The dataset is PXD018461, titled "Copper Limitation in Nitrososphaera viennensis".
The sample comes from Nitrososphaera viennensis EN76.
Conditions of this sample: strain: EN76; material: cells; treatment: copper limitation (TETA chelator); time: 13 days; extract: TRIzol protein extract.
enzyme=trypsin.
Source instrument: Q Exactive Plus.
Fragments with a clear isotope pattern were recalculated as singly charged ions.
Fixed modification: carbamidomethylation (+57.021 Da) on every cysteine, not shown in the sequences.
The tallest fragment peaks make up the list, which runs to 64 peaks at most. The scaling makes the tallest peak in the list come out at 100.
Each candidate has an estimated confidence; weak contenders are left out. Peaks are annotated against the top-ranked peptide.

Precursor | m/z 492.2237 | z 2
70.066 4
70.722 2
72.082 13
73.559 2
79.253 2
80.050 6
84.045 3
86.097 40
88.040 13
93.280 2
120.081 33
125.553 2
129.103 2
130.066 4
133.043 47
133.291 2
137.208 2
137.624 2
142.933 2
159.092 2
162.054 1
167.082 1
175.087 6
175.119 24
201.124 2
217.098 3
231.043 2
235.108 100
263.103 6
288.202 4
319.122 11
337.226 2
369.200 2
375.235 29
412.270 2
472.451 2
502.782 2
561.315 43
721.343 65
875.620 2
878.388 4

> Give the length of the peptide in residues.
A total of 7 residues.

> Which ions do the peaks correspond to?
- 235.108: a2
- 721.343: y5
- 133.043: immonium C(cam)
- 561.315: y4
- 86.097: immonium L/I
- 120.081: immonium F
- 375.235: y3
- 175.119: y1
- 88.040: a1
- 263.103: b2
- 288.202: y2
- 201.124: int(SL)
- 159.092: immonium W

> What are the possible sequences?
1. DFCWSLR [99%]

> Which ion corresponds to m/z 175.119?
The signal at m/z 175.119 corresponds to y1, namely the last residue (R), charge 1+.

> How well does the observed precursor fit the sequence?
Error in ppm: -0.2 (calculated m/z 492.2238).